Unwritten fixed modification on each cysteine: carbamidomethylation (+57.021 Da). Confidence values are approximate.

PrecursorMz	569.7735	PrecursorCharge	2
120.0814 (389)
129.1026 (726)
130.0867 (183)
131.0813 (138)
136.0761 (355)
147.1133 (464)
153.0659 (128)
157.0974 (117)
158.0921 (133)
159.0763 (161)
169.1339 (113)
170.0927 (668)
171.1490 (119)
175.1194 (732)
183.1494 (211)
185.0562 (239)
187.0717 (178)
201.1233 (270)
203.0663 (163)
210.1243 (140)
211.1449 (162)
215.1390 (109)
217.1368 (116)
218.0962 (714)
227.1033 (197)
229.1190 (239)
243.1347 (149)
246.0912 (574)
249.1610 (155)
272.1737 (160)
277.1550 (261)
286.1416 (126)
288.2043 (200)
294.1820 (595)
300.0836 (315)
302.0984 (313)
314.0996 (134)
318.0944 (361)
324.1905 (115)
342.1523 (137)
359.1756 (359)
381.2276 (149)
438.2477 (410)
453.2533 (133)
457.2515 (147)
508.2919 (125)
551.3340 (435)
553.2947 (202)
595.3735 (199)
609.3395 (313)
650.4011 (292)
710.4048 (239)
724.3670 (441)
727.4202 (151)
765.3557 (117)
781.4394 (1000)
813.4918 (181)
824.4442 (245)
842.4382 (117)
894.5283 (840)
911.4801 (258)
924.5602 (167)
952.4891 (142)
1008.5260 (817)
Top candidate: ADDLDTGLYR
Confidence in the match: confident
Modifications: none
Chemical formula: C48H75N13O19
Theoretical neutral mass: 1137.5302 Da
Error: +2.0 ppm
Matched intensity: 16%
Backbone bonds with an ion: 6 of 9
Source protein: FHA domain-containing protein FhaA (fhaA, A0ABY3Z3S0)
Position in protein: 107-116
Fragment assignments: 175.12: y1, 508.29: y4, 609.34: y5, 724.37: y6, 952.49: y8, 187.07: b2, 302.10: b3, 158.09: y1-NH3, 159.08: a2, 136.08: imm Y

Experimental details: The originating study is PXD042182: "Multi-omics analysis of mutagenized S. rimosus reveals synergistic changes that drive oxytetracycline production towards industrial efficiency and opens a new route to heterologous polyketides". Material from Streptomyces rimosus subsp. rimosus was analysed. Recorded for this sample: material: cells. Cleaved with trypsin. Data were collected on Q Exactive HF. Peaks come from MaxQuant's processed lists, in which most multiply charged fragments are given as 1+.